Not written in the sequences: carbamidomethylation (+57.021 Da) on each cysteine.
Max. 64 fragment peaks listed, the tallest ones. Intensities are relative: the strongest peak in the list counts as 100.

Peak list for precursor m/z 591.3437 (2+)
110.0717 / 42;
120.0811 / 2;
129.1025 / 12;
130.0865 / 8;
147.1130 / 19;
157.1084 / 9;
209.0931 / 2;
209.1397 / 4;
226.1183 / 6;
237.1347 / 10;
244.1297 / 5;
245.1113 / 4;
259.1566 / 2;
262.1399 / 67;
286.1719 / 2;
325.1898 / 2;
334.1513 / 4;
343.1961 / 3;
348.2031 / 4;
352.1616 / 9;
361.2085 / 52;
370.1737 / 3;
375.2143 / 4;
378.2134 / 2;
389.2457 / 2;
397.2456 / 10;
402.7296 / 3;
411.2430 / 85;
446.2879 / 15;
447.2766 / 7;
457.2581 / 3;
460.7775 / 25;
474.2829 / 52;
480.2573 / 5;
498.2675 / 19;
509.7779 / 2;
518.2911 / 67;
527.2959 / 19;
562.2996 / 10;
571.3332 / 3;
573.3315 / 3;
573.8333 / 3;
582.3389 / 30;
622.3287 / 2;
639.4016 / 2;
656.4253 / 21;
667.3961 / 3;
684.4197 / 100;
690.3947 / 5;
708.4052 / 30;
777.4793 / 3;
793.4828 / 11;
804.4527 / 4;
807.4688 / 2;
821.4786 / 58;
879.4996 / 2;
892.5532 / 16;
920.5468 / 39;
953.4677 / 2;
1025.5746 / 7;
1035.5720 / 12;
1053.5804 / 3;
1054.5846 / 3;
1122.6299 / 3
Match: RFAVPLHVDK (prob. 0.99)
PTMs: none | Calculated monoisotopic mass: 1180.6717 Da | Error: +1.0 ppm | Explained intensity: 90% | Bond coverage: 8 of 9 | From protein: Beta,beta-carotene 15,15'-dioxygenase (BCO1, Q9HAY6) | Residues: 358-367 | Taxon: Homo sapiens | Stretches of unproven order: F2-A3
Peak annotations:
684.4197	b(6)
411.2430	b(7)(2+)
518.2911	b(9)(2+)
262.1399	y(2)
821.4786	b(7)
474.2829	b(4)
361.2085	y(3)
110.0717	imm. H
920.5468	b(8)
582.3389	prec-H2O(2+)
708.4052	y(6)
460.7775	b(8)(2+)
656.4253	a(6)
147.1130	y(1)
498.2675	y(4)
892.5532	a(8)
446.2879	a(4)
129.1025	y(1)-H2O
1035.5720	b(9)
793.4828	a(7)
237.1347	HV internal
562.2996	PLHVD internal
352.1616	HVD internal
130.0865	y(1)-NH3
1025.5746	y(9)
244.1297	y(2)-H2O
690.3947	y(6)-H2O
480.2573	y(4)-H2O
804.4527	b(7)-NH3
375.2143	b(3)
209.1397	HV-CO internal
348.2031	PLH internal
245.1113	y(2)-NH3
457.2581	b(4)-NH3
343.1961	y(3)-H2O
667.3961	b(6)-NH3
402.7296	b(7)-NH3(2+)
571.3332	b(5)
286.1719	b(5)(2+)
120.0811	imm. F
807.4688	y(7)
509.7779	b(9)-NH3(2+)

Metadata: Biological source: Homo sapiens. Digestion of the proteins employed trypsin. The fragments were produced by HCD.